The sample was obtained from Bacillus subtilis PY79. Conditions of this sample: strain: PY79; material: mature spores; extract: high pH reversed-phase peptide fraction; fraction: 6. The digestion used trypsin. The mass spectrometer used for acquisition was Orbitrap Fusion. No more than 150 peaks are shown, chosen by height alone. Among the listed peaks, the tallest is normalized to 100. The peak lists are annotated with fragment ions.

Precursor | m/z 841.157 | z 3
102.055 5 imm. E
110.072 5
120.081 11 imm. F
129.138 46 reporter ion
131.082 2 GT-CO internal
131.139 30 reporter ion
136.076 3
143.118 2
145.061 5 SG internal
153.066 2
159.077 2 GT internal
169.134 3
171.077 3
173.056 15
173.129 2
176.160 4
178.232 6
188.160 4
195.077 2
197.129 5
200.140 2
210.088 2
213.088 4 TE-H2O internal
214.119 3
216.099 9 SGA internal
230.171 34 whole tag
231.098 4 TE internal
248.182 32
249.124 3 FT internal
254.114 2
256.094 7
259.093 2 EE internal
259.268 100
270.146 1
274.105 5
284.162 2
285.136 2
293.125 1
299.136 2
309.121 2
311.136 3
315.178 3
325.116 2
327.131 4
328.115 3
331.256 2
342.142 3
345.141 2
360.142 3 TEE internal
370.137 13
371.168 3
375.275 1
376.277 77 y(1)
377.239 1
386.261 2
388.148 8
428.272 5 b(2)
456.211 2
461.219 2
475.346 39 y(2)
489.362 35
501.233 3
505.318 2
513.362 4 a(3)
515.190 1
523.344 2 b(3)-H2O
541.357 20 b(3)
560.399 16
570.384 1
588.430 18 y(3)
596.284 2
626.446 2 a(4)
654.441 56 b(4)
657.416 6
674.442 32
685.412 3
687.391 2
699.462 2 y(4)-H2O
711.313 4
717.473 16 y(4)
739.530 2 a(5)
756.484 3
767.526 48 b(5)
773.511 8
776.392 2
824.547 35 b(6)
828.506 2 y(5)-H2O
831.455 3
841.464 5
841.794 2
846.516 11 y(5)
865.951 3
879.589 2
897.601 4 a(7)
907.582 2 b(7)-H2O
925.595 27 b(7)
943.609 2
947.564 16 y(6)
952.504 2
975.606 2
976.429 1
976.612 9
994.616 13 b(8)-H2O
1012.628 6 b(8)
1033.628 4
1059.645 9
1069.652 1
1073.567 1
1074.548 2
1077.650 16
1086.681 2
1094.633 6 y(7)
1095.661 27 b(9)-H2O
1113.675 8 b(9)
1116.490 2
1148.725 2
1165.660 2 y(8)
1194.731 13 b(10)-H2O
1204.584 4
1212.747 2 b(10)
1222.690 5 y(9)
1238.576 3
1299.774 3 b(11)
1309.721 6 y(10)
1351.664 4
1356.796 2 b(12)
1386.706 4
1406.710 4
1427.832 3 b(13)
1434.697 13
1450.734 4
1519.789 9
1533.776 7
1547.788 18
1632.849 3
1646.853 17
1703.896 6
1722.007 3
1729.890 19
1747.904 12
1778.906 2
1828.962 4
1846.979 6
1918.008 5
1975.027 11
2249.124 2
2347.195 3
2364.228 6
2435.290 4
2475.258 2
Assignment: [+229.1629]-PTILIGTSTVSGAFTEEIVK[+229.1629] (0.99)
Modifications: a TMT 6/10/11-plex tag on the N-terminus and a TMT 6/10/11-plex tag on K20
Elemental formula: C109[13C]8H195N23[15N]2O35
Source protein: NAD-dependent malic enzyme 3 (malS, O34389)
Residues: 388-407
Precursor neutral mass: 2520.449 Da